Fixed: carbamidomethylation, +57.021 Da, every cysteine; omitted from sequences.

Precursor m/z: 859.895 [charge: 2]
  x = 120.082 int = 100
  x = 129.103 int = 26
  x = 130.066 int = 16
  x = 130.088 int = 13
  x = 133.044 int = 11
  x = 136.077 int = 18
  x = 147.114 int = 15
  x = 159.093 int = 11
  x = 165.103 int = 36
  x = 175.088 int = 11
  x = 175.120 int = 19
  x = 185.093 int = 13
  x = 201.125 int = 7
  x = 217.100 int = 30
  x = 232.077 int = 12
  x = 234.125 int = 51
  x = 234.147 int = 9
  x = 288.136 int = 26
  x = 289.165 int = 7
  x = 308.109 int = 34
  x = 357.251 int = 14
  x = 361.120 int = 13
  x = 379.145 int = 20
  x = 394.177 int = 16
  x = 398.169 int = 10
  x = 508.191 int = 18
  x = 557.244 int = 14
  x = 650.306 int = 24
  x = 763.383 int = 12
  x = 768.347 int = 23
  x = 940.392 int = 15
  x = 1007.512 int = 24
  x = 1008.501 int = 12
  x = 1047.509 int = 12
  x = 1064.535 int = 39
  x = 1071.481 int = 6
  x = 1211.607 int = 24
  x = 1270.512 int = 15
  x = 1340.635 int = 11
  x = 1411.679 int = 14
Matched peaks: 147.114 is y1, 650.306 is y5, 763.383 is y6, 1007.512 is y8, 1064.535 is y9, 1211.607 is y10, 1340.635 is y11, 1411.679 is y12, 308.109 is b2, 379.145 is b3, 508.191 is b4, 129.103 is y1-18, 130.088 is y1-17, 1047.509 is y9-17, 232.077 is internal CA, 361.120 is internal CAE, 120.082 is Imm-F, 133.044 is Imm-C(cam)
Interpretation: FCAEFGPFLHDNHK [near certain]
PTMs: only the fixed ones; Share of listed intensity explained: 53%; Bond coverage: 8 of 13; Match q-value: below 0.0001; From protein: Glycolipid transfer protein 1 (GLTP1, O22797); Taxon: Arabidopsis thaliana; Measured neutral mass: 1717.775 Da; Stretches of unproven order: F1-C2, P7-F8, H10-H13

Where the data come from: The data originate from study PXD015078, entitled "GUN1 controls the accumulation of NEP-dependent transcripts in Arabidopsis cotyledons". Sample organism: Arabidopsis thaliana. Recorded for this sample: strain: Col-0; genotype: wild type; material: seedlings (cotyledons); treatment: lincomycin; time: 6 days after sowing; extract: soluble protein fraction. Digestion was done with trypsin. The data come from Q Exactive.